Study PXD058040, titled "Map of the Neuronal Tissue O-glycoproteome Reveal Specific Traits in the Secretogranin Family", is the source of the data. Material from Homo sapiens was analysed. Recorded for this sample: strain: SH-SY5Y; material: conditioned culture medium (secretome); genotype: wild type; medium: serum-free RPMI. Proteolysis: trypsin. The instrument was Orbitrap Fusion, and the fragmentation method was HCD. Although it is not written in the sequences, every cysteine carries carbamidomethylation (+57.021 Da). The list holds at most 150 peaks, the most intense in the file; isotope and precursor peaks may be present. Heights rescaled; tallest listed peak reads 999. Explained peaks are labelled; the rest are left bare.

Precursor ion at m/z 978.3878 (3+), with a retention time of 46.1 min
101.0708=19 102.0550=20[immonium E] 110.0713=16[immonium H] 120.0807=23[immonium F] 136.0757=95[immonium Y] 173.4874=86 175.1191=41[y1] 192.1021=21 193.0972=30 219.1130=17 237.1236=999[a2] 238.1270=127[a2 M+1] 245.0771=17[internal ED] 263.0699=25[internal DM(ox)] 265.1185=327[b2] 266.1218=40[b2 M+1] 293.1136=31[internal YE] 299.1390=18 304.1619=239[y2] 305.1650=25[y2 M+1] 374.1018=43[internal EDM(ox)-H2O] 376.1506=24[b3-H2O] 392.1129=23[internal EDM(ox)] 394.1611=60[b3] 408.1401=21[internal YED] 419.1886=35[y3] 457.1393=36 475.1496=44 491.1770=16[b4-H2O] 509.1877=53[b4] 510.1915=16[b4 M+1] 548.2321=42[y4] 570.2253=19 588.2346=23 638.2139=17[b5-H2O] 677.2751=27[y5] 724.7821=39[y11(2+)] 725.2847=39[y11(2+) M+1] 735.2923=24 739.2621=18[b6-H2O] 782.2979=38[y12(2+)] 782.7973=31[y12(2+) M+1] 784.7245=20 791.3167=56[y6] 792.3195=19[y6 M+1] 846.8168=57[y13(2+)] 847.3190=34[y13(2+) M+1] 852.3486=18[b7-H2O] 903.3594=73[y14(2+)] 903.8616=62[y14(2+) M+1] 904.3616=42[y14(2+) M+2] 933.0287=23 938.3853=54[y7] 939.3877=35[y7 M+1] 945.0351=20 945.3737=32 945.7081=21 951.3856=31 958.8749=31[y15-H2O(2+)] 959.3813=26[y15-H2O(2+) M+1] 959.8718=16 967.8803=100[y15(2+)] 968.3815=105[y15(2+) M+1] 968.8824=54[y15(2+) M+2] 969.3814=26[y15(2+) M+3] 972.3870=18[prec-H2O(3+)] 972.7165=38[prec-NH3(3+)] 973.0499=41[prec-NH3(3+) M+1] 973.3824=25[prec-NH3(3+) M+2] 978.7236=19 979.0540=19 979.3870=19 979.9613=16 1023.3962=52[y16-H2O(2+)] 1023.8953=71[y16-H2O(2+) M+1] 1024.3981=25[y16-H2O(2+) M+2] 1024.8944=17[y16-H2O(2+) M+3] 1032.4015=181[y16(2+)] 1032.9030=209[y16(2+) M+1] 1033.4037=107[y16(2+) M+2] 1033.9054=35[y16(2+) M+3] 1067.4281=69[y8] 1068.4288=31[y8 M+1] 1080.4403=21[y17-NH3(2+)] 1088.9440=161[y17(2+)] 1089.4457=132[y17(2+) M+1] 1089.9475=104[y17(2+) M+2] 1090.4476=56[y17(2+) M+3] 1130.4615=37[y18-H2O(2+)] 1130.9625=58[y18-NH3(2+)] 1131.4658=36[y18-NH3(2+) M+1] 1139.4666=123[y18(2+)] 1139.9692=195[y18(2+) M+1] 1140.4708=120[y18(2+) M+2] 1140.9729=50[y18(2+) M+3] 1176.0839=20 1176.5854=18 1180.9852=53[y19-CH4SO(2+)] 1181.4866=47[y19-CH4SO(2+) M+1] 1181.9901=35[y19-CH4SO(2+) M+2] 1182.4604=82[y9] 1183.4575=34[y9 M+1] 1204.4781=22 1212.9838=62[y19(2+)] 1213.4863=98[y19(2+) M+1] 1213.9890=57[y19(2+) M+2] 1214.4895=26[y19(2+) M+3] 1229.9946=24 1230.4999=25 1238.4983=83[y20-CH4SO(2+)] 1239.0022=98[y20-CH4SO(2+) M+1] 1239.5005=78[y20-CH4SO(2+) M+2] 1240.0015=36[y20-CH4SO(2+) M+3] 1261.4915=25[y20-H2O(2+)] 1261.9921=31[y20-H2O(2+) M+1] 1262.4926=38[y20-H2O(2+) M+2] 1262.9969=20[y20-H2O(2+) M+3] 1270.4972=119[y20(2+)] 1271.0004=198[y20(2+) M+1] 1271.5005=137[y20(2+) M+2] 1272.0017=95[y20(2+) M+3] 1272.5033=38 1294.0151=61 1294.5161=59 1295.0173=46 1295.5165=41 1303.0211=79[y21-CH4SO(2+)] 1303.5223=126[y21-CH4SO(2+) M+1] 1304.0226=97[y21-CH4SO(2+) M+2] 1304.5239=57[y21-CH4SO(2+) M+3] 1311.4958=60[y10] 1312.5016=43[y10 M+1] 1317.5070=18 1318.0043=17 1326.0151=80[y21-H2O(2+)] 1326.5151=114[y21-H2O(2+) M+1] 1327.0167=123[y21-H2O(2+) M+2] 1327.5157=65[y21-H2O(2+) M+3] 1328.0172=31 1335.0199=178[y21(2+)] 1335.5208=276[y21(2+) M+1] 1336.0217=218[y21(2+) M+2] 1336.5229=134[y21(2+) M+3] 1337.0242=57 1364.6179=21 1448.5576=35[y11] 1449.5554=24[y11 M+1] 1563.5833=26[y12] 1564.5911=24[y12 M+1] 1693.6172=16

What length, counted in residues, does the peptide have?
Length: 23 residues.

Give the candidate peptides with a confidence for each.
TYEDM(ox)TLEELEDHEDEFNEEDER
Confidence: confident
Competing matches: none close